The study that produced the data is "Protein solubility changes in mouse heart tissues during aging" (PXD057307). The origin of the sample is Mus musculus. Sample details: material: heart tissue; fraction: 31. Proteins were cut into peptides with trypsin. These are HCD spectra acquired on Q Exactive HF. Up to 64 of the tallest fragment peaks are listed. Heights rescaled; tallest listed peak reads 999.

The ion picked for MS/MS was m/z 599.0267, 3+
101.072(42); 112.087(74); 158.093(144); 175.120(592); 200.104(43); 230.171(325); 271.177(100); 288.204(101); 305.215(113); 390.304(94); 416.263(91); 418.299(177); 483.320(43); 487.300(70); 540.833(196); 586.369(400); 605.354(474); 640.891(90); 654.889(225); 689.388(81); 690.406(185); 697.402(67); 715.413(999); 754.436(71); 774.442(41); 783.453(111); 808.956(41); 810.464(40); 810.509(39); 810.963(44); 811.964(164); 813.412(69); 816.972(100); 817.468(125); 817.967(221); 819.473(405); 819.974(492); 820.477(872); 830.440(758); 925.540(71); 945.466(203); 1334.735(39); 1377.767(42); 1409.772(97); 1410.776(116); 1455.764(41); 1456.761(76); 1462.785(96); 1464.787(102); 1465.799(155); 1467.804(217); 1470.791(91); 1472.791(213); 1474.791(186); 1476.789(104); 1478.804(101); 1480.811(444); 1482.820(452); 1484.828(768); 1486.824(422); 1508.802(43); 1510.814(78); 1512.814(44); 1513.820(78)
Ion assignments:
y1 +R	175.12
y2 +L	288.20
y3 +Q	416.26
y4 +A	487.30
y5 +V	586.37
y6 +E	715.41
y7 +D	830.44
y8 +D	945.47
y9 +K(+304.21)	1377.77
y9^2+	689.39
b1 +(+304.21)-L	418.30
b3^2+ +K(+304.21)D	483.32
b4^2+ +D	540.83
b5^2+ +E	605.35
b6^2+ +V	654.89
b7^2+ +A	690.41
b8^2+ +Q	754.44
y1-NH3	158.09
y2-NH3	271.18
y6-H2O	697.40
y7-NH3	813.41
a1	390.30
AQ internal	200.10
imm Q	101.07
imm R-NH3	112.09
intact tag	305.22
Likeliest peptide: (+304.21)-LK(+304.21)DDEVAQLR (99%)
Modified residues: a TMTpro tag on the N-terminus and a TMTpro tag on K2 | Formula: C66[13C]14H137N17[15N]4O24 | Precursor error: +4.8 ppm | Source protein: L-lactate dehydrogenase B chain (Ldhb, P16125) | Measured neutral mass: 1794.058 Da